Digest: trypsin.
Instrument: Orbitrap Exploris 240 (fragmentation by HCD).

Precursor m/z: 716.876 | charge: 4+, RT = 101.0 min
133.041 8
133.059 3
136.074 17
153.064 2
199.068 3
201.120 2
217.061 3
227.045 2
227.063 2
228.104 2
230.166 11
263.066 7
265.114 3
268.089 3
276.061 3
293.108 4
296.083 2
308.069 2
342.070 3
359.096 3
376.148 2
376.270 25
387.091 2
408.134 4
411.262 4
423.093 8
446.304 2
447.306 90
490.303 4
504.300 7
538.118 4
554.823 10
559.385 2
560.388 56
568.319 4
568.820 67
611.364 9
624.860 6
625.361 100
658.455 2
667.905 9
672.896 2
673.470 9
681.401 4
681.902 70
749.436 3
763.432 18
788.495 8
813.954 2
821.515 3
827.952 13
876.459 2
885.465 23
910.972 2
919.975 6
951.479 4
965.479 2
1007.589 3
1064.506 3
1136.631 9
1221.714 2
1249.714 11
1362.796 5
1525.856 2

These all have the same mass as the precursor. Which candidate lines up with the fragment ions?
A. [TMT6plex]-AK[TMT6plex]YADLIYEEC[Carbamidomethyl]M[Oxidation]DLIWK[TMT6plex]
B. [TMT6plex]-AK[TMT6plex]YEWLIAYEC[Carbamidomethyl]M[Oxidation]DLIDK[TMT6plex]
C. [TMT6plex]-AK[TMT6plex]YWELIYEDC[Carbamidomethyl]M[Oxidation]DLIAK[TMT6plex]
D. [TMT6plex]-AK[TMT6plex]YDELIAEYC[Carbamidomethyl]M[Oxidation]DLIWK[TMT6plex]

C

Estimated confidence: high
Peaks accounted for: 133.041 -> imm(C(cam)), 136.074 -> imm(Y), 230.166 -> tag ion, 263.066 -> internal-M[Oxidation]D, 265.114 -> internal-YE-CO, 276.061 -> internal-DC[Carbamidomethyl], 293.108 -> internal-YE, 308.069 -> internal-C[Carbamidomethyl]M[Oxidation], 376.148 -> internal-M[Oxidation]DL, 376.270 -> y1, 408.134 -> internal-YED, 411.262 -> b3^2+, 423.093 -> internal-DC[Carbamidomethyl]M[Oxidation], 447.306 -> y2, 504.300 -> b4^2+, 538.118 -> internal-DC[Carbamidomethyl]M[Oxidation]D, 560.388 -> y3, 568.820 -> b5^2+, 625.361 -> b6^2+, 658.455 -> b2, 672.896 -> b7-H2O^2+, 673.470 -> y4, 681.902 -> b7^2+, 763.432 -> b8^2+, 788.495 -> y5, 821.515 -> b3, 827.952 -> b9^2+, 876.459 -> b10-H2O^2+, 885.465 -> b10^2+, 965.479 -> b11^2+, 1007.589 -> b4, 1136.631 -> b5, 1221.714 -> a6, 1249.714 -> b6, 1362.796 -> b7, 1525.856 -> b8